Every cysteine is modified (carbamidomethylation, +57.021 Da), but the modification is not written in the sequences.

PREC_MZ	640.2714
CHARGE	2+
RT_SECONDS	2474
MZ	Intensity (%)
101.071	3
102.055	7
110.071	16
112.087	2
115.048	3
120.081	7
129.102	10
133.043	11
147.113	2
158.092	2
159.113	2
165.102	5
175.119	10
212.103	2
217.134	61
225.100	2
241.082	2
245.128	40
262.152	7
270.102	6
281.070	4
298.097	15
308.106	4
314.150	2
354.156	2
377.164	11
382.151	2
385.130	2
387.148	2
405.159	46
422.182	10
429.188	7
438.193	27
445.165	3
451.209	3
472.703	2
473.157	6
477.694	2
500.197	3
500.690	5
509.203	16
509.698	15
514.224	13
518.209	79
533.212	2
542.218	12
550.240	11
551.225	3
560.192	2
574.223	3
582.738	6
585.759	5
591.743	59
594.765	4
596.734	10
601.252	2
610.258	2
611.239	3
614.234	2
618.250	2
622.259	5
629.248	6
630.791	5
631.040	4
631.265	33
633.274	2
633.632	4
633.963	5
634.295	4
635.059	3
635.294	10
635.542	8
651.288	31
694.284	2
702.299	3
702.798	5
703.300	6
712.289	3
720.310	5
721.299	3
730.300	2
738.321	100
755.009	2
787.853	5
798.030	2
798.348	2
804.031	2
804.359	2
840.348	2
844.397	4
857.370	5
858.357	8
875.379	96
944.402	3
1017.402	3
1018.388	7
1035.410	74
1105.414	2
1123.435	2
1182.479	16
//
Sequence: PFCHSTQCSR 99%
Modifications: only the fixed ones
Precursor mass error: +3.8 ppm
Intensity explained: 84%
Bond coverage: 9 of 9
Neutral mass: 1278.528 Da
Residues the ladder does not order: none
Assigned peaks: 738.321: y6+, 875.379: y7+, 518.209: y8++, 1035.410: y8+, 217.134: a2+, 591.743: y9++, 405.159: b3+, 245.128: b2+, 631.265: prec-H2O++, 651.288: y5+, 438.193: y7++, 1182.479: y9+, 509.203: y8-H2O++, 110.071: imm. H, 509.698: b8++, 298.097: internal CH, 514.224: a4+, 542.218: b4+, 550.240: y4+, 133.043: imm. C(cam), 377.164: a3+, 175.119: y1+, 422.182: y3+, 858.357: b7+, 262.152: y2+, 120.081: imm. F, 1018.388: b8+, 429.188: y7-H2O++, 629.248: b5+, 582.738: y9-H2O++, 270.102: internal CH-CO, 857.370: y7-H2O+, 720.310: y6-H2O+, 500.690: b8-H2O++, 308.106: internal FC, 445.165: internal FCH, 101.071: imm. Q, 721.299: y6-NH3+, 702.299: a6+, 611.239: b5-H2O+, 1017.402: y8-H2O+, 712.289: b6-H2O+, 730.300: b6+, 601.252: a5+, 385.130: internal CHS, 387.148: b3-H2O+, 840.348: b7-H2O+, 112.087: imm. R-NH3, 633.274: y5-H2O+, 158.092: y1-NH3+, 533.212: y4-NH3+, 1105.414: b9+, 225.100: internal HS

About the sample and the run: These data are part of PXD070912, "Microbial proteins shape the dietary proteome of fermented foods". Sample conditions: material: tempeh; extract: SDS lysate, S-Trap tryptic peptides. The proteins had been digested by trypsin. Fragment spectra were generated by HCD and measured on Orbitrap Exploris 480.